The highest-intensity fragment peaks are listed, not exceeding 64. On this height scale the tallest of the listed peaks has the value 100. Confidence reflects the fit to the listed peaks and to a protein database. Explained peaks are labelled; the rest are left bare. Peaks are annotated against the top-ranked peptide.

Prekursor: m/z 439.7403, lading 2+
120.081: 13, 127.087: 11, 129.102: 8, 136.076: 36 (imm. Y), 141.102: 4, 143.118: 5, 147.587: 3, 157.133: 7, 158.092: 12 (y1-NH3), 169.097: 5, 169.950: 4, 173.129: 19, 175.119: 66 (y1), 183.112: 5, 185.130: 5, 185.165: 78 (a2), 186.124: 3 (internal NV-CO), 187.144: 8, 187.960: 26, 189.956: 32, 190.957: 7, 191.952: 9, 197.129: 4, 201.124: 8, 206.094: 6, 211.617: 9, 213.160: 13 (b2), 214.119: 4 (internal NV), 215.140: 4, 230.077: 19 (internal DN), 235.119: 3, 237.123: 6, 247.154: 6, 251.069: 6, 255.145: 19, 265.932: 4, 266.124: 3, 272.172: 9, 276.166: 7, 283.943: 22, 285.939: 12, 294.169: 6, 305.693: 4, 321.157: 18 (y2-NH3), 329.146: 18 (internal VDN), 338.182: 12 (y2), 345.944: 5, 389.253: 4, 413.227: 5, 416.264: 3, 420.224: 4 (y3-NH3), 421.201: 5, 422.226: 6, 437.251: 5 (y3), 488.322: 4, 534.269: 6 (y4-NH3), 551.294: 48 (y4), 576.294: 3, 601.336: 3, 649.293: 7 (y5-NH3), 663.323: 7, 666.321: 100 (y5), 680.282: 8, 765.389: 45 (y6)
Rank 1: IVDNVYR [very strong]
Modified residues: none; Elemental formula: C39H63N11O12; Share of listed intensity explained: 58%; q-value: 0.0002; Protein match: Flavin-containing monooxygenase (PTSG_12173, F2U8H6); Residues: 325-331; Species: Salpingoeca rosetta; Observed mass: 877.466 Da; Order not shown by the fragments: none

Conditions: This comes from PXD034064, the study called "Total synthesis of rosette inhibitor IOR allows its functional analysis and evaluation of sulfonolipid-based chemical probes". The proteins underwent trypsin digestion.